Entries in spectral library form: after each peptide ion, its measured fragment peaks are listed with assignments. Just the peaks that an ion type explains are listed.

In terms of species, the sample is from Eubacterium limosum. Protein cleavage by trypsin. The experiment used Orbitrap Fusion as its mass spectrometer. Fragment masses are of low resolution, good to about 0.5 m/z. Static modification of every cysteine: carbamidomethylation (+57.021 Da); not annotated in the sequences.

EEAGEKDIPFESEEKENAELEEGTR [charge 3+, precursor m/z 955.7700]
MZ: 1276.43, int: 15, ion: y11 isotope
MZ: 1275.56, int: 33, ion: y11
MZ: 1245.57, int: 15, ion: b11
MZ: 1202.74, int: 16, ion: b21++
MZ: 1176.02, int: 39, ion: y20++
MZ: 1147.31, int: 77, ion: y10
MZ: 1111.92, int: 46, ion: y19++
MZ: 1081.63, int: 14, ion: b19++
MZ: 1054.15, int: 94, ion: y18++
MZ: 1018.31, int: 45, ion: y9
MZ: 997.61, int: 63, ion: y17++
MZ: 873.31, int: 17, ion: b8 isotope
MZ: 872.31, int: 33, ion: b8
MZ: 870.02, int: 100, ion: y23+++
MZ: 859.83, int: 14, ion: b15++
MZ: 834.36, int: 11, ion: y7 isotope
MZ: 833.44, int: 26, ion: y7
MZ: 810.83, int: 34, ion: y14++
MZ: 741.32, int: 19, ion: b7-H2O or y19+++
MZ: 704.32, int: 41, ion: y6
MZ: 462.25, int: 26, ion: y4
Confidence in the match: secure

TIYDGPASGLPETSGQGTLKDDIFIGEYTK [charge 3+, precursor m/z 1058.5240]
MZ: 1480.38, int: 48, ion: y28++
MZ: 1471.41, int: 7, ion: y28-H2O++
MZ: 1398.89, int: 42, ion: y27++
MZ: 1341.33, int: 58, ion: y26++
MZ: 1312.80, int: 53, ion: y25++
MZ: 1228.78, int: 27, ion: y23++
MZ: 1185.29, int: 66, ion: y22++
MZ: 1156.68, int: 13, ion: y21++
MZ: 1100.18, int: 100, ion: y20++
MZ: 1091.21, int: 4, ion: y20-H2O++
MZ: 981.42, int: 22, ion: y28-H2O+++
MZ: 976.35, int: 5, ion: b10 isotope
MZ: 975.38, int: 13, ion: b10
MZ: 958.43, int: 4, ion: b10-H2O isotope
MZ: 957.48, int: 10, ion: b10-H2O
MZ: 936.69, int: 5, ion: y17++
MZ: 894.85, int: 15, ion: y26+++
MZ: 893.18, int: 4, ion: y16++
MZ: 875.67, int: 5, ion: y25+++
MZ: 806.46, int: 2, ion: b8 isotope
MZ: 805.42, int: 4, ion: b8
MZ: 787.24, int: 4, ion: b8-H2O
Confidence in the match: secure

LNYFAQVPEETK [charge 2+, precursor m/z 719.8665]
MZ: 1293.45, int: 2, ion: b11 isotope
MZ: 1292.48, int: 4, ion: b11
MZ: 1212.53, int: 9, ion: y10 isotope
MZ: 1211.48, int: 15, ion: y10
MZ: 1192.39, int: 4, ion: b10 isotope
MZ: 1191.45, int: 7, ion: b10
MZ: 1049.50, int: 10, ion: y9 isotope
MZ: 1048.46, int: 26, ion: y9
MZ: 933.48, int: 1, ion: b8
MZ: 902.50, int: 11, ion: y8 isotope
MZ: 901.41, int: 35, ion: y8
MZ: 837.42, int: 13, ion: b7 isotope
MZ: 836.41, int: 43, ion: b7
MZ: 831.39, int: 7, ion: y7 isotope
MZ: 830.41, int: 24, ion: y7
MZ: 820.23, int: 10, ion: b7-NH3 isotope
MZ: 819.30, int: 25, ion: b7-NH3
MZ: 818.42, int: 2, ion: b7-H2O
MZ: 737.32, int: 14, ion: b6
MZ: 710.64, int: 16, ion: p-H2O++
MZ: 703.36, int: 12, ion: y6 isotope
MZ: 702.39, int: 43, ion: y6
MZ: 610.31, int: 2, ion: b5 isotope
MZ: 609.33, int: 9, ion: b5
MZ: 606.37, int: 13, ion: y10++
MZ: 604.28, int: 23, ion: y5 isotope
MZ: 603.29, int: 100, ion: y5
MZ: 593.20, int: 2, ion: b5-NH3 isotope
MZ: 592.23, int: 8, ion: b5-NH3
MZ: 538.19, int: 4, ion: b4
MZ: 510.30, int: 8, ion: a4
MZ: 506.23, int: 2, ion: y4
MZ: 391.15, int: 12, ion: b3
MZ: 248.18, int: 2, ion: y2
MZ: 228.11, int: 4, ion: b2
Confidence in the match: secure

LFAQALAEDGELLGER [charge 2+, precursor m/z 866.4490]
MZ: 1471.83, int: 10, ion: y14
MZ: 1372.76, int: 27, ion: b13 isotope
MZ: 1371.85, int: 47, ion: b13
MZ: 1272.74, int: 14, ion: y12
MZ: 1259.81, int: 8, ion: b12 isotope
MZ: 1258.70, int: 25, ion: b12
MZ: 1202.80, int: 7, ion: y11 isotope
MZ: 1201.69, int: 40, ion: y11
MZ: 1145.53, int: 13, ion: b11
MZ: 1089.62, int: 50, ion: y10 isotope
MZ: 1088.61, int: 100, ion: y10
MZ: 1071.64, int: 9, ion: y10-NH3
MZ: 1018.53, int: 25, ion: y9 isotope
MZ: 1017.51, int: 69, ion: y9
MZ: 888.53, int: 53, ion: y8
MZ: 857.61, int: 22, ion: p-H2O++
MZ: 755.52, int: 16, ion: y7-H2O
MZ: 736.57, int: 41, ion: y14++
MZ: 715.57, int: 34, ion: b7
MZ: 644.45, int: 18, ion: b6
MZ: 627.37, int: 15, ion: b6-NH3
MZ: 587.47, int: 17, ion: y5
MZ: 474.20, int: 22, ion: y4
MZ: 361.30, int: 36, ion: y3
Confidence in the match: secure

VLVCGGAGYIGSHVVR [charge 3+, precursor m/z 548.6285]
MZ: 772.95, int: 10, ion: y15++
MZ: 716.33, int: 90, ion: y14++
MZ: 667.04, int: 100, ion: y13++
MZ: 655.39, int: 2, ion: y6 isotope
MZ: 654.37, int: 5, ion: y6
MZ: 586.81, int: 26, ion: y12++
MZ: 494.43, int: 3, ion: y9++
MZ: 478.11, int: 83, ion: y14+++
MZ: 473.18, int: 1, ion: b4 isotope
MZ: 472.21, int: 4, ion: b4
MZ: 445.15, int: 4, ion: y13+++
MZ: 373.16, int: 3, ion: y3
MZ: 312.16, int: 6, ion: b3
MZ: 213.16, int: 18, ion: b2
MZ: 185.11, int: 14, ion: a2
Confidence in the match: secure

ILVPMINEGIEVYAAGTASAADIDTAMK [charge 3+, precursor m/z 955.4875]
MZ: 1542.75, int: 4, ion: b14
MZ: 1471.72, int: 5, ion: b13
MZ: 1360.03, int: 20, ion: b27++
MZ: 1270.22, int: 20, ion: y25++
MZ: 1261.31, int: 56, ion: y25-H2O++
MZ: 1258.92, int: 26, ion: b25++
MZ: 1252.68, int: 4, ion: y13 isotope
MZ: 1251.64, int: 10, ion: y13
MZ: 1209.53, int: 13, ion: b11
MZ: 1150.82, int: 16, ion: b23++
MZ: 1036.71, int: 28, ion: b21++
MZ: 1023.47, int: 22, ion: y10 isotope
MZ: 1022.49, int: 47, ion: y10
MZ: 992.25, int: 63, ion: b20-H2O++
MZ: 967.47, int: 5, ion: b9
MZ: 936.45, int: 12, ion: y9 isotope
MZ: 935.39, int: 19, ion: y9
MZ: 922.32, int: 10, ion: b18++
MZ: 913.12, int: 100, ion: b18-H2O++
MZ: 886.61, int: 30, ion: b17++
MZ: 865.34, int: 20, ion: y8 isotope
MZ: 864.37, int: 34, ion: y8
MZ: 847.42, int: 7, ion: y8-NH3
MZ: 794.39, int: 18, ion: y7 isotope
MZ: 793.33, int: 40, ion: y7
MZ: 771.99, int: 8, ion: b14++
MZ: 678.32, int: 7, ion: y6
MZ: 565.22, int: 11, ion: y5
Confidence in the match: secure